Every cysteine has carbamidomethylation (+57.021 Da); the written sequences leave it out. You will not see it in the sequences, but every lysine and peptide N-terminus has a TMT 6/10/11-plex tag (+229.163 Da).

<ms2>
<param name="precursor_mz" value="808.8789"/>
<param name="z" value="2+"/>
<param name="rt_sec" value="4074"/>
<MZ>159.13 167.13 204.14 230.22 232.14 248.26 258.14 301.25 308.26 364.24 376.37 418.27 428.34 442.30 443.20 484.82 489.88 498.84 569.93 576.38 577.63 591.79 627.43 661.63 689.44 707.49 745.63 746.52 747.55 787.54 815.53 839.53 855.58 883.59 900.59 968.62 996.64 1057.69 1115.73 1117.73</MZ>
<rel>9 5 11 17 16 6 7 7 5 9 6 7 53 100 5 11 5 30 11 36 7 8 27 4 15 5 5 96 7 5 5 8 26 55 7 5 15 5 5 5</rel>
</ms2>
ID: ACDLGHIWACAN
Confidence: 99%
Chemical formula: C66[13C]4H106N19[15N]O20S2; Calculated monoisotopic mass: 1615.7438 Da; Share of listed intensity explained: 70%; Backbone bonds with an ion: 8 of 11; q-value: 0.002; Specificity: one end was not made by the enzyme; Order taken from the database: C2-D3, W8-A9, A11-N12
Peak annotations:
204.14 → y2 +AN
364.24 → y3 +C
301.25 → b1 +A
576.38 → b3 +CD
689.44 → b4 +L
746.52 → b5 +G
883.59 → b6 +H
442.30 → b6++
996.64 → b7 +I
498.84 → b7++
627.43 → b9++ +WA
707.49 → b10++ +C
418.27 → y4-NH3
569.93 → y10-H2O++
855.58 → a6
968.62 → a7
159.13 → immonium W
747.55 → b5 isotope

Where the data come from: Species sampled: Homo sapiens. Peptides were produced with trypsin as the protease. Precursors were fragmented using HCD; instrument: Orbitrap Fusion. Fragment masses are of low resolution, good to about 0.5 m/z.